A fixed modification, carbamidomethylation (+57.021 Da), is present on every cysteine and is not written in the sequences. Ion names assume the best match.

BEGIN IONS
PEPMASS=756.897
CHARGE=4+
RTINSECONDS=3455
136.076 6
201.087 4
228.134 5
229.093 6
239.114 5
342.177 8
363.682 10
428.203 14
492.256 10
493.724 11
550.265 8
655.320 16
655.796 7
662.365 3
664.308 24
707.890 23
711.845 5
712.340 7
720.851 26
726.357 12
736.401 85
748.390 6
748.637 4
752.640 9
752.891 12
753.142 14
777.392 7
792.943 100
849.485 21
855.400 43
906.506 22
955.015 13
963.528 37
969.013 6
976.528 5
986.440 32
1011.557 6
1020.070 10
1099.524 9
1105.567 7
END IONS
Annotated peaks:
immonium Y: 136.076
int(AE): 201.087
int(IN): 228.134
int(NN): 229.093
b2: 239.114
int(INN): 342.177
b7^2+: 363.682
b8^2+: 428.203
b5: 492.256
b9^2+: 493.724
b10^2+: 550.265
b6: 655.320
b12-17^2+: 655.796
y5: 662.365
b12^2+: 664.308
y12^2+: 707.890
b13-18^2+: 711.845
b13-17^2+: 712.340
b13^2+: 720.851
b7: 726.357
y13^2+: 736.401
precursor-17^4+: 752.640
precursor-17^4+ isotope: 752.891
precursor-17^4+ 2nd isotope: 753.142
y6: 777.392
y14^2+: 792.943
y15^2+: 849.485
b8: 855.400
y16^2+: 906.506
y17-17^2+: 955.015
y17^2+: 963.528
y8: 976.528
b9: 986.440
y18-17^2+: 1011.557
y18^2+: 1020.070
b10: 1099.524
y9: 1105.567
ID: HTGPVYAEMINNLLGPLVEAKDCTLIR (0.99)
Mods: only the fixed ones
Elemental formula: C133H218N36O40S2
Calculated monoisotopic mass: 3023.5572 Da
Explained intensity: 98%
Bond coverage: 16 of 26

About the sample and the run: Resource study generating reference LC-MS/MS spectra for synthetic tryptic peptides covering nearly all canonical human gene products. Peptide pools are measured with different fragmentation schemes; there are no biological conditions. Recorded for this sample: run type: standard. MS/MS fragmentation: HCD. Sample: chemically synthesised peptides.